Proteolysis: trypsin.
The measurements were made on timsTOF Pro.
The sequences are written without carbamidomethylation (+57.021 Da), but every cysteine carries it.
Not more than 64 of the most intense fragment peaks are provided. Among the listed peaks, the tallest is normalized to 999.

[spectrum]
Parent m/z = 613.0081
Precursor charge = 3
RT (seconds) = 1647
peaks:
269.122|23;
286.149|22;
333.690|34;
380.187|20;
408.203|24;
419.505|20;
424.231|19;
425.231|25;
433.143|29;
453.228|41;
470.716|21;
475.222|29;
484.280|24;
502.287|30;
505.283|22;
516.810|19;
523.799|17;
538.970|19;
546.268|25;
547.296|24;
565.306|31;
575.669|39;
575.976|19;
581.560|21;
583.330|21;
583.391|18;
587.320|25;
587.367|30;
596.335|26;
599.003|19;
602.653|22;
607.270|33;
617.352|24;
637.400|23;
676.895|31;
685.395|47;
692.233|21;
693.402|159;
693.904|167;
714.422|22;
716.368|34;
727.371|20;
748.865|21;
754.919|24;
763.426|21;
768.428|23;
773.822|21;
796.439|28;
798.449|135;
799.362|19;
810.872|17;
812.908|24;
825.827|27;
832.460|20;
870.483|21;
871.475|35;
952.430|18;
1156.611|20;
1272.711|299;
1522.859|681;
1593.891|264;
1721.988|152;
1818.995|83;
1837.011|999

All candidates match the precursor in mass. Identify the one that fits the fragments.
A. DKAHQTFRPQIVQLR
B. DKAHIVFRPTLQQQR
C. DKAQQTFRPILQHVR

Choose B, DKAHIVFRPTLQQQR. Matched fragment ions of the b and y series: 4 for A, 10 for B and 4 for C.

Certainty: near certain
Fragment assignments: 286.149 y2-17, 484.280 b8^2, 505.283 y8-17^2, 523.799 b9-18^2, 547.296 b5-18, 565.306 b5, 583.330 b10^2, 587.320 y9^2, 693.402 y11^2, 693.904 y11^2 13C, 870.483 y7, 1156.611 y9-17, 1272.711 y10, 1522.859 y12, 1593.891 y13, 1721.988 y14, 1837.011 prec